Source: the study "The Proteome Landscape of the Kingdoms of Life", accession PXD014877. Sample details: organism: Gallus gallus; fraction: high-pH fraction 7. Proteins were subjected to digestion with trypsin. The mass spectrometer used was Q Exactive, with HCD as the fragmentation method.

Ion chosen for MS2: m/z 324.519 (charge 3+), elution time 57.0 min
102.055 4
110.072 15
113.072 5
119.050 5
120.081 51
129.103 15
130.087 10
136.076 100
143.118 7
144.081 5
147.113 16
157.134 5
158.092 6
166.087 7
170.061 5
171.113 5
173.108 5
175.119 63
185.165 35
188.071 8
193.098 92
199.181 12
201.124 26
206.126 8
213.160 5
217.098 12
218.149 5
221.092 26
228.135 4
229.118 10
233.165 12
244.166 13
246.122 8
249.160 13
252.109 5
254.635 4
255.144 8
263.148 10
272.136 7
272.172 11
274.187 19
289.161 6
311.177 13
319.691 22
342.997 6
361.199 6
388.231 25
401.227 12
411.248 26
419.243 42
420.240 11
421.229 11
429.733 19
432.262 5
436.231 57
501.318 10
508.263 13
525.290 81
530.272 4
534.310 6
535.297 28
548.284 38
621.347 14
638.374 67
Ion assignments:
175.119 → y1
274.187 → y2
411.248 → y3
206.126 → y3²⁺
525.290 → y4
263.148 → y4²⁺
638.374 → y5
319.691 → y5²⁺
401.227 → y6²⁺
429.733 → y7²⁺
171.113 → b2
158.092 → y1-NH3
508.263 → y4-NH3
254.635 → y4-NH3²⁺
621.347 → y5-NH3
311.177 → y5-NH3²⁺
143.118 → a2
193.098 → int(GY-CO)
221.092 → int(GY)
228.135 → int(LN)
252.109 → int(NH)
110.072 → imm H
136.076 → imm Y
Sequence: LGYLNHVR
Confidence in the match: almost certain, 99%
Next best: none
Modified residues: none
Calculated mass: 970.5348 Da
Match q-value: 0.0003
Residues whose order the peaks leave open: none